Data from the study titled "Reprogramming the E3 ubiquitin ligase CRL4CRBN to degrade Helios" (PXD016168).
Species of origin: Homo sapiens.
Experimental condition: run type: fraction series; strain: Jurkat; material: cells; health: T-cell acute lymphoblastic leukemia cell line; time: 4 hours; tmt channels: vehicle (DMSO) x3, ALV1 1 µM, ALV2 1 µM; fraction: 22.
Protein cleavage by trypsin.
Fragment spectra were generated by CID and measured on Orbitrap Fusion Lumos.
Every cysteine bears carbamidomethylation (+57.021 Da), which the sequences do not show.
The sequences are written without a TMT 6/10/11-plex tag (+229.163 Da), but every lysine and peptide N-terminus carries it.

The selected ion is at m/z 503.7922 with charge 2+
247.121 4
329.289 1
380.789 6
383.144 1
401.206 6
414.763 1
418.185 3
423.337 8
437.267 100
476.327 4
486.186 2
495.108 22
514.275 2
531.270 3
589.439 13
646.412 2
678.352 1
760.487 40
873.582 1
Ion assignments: 247.121 is y2; 418.185 is y4; 531.270 is y5; 678.352 is y6; 646.412 is b4
Candidate peptides:
1. VFLGNVE, 0.90
Modified residues: only the fixed ones | Formula: C44[13C]4H76N9[15N]O13 | Precursor error: +0.1 ppm | Share of listed intensity explained: 6% | Bonds covered: 5 of 6 | Protein match: Elongator complex protein 1 (ELP1, O95163) | Peptide ends: one end was not made by the enzyme | Order not shown by the fragments: V6-E7